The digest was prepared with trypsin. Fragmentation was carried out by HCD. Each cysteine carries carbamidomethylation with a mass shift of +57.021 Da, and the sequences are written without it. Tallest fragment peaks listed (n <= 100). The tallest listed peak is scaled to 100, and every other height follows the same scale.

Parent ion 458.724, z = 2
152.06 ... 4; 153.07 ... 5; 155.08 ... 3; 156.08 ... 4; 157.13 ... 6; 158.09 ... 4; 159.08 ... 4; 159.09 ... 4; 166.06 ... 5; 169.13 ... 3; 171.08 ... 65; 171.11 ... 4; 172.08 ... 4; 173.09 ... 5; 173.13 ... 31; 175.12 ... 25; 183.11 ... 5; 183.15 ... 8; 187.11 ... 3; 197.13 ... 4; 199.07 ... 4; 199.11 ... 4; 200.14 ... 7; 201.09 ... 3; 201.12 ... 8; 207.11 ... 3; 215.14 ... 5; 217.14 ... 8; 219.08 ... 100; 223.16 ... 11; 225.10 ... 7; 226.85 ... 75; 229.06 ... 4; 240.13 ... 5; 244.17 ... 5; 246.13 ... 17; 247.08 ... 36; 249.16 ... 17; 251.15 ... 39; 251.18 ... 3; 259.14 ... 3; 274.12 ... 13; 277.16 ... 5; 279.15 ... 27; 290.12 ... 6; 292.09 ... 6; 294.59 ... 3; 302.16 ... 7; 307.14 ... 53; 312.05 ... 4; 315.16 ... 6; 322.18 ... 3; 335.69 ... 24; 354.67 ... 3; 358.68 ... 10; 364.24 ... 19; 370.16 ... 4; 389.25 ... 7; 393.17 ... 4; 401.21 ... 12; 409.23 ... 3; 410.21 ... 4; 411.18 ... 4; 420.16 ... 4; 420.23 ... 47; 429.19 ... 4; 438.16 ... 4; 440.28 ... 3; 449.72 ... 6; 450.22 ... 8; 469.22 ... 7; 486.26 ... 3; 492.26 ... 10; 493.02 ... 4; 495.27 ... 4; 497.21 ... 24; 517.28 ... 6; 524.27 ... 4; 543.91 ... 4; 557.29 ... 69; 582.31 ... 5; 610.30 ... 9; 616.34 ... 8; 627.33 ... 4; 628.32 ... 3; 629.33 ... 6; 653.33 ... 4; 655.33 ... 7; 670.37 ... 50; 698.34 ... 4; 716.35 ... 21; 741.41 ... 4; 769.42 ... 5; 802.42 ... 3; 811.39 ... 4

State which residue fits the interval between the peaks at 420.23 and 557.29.
Here the gap is 137.06, a match for histidine (H) with its residue mass of 137.06.

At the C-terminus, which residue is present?
It is lysine (K).

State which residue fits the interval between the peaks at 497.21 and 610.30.
Subtraction gives 113.09, which matches the residue mass of leucine or isoleucine (L/I) (113.08).

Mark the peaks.
307.14 [y2], 420.23 [y3], 557.29 [y4], 279.15 [y4++], 670.37 [y5], 335.69 [y5++], 401.21 [y6++], 247.08 [b2], 497.21 [b4], 610.30 [b5], 290.12 [y2-NH3], 229.06 [b2-H2O], 219.08 [a2], 469.22 [a4], 449.72 [precursor-H2O++], 223.16 [internal LH-CO], 251.15 [internal LH], 274.12 [internal LC], 364.24 [internal LHL], 411.18 [internal HLC], 524.27 [internal LHLC]

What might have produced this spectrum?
{"DMLHLCK": "secure"}

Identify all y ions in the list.
y2, y3, y4, y5 and y6.

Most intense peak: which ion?
The peak at m/z 219.08 belongs to a2, i.e. the first 2 residues (DM), charge 1+, minus CO.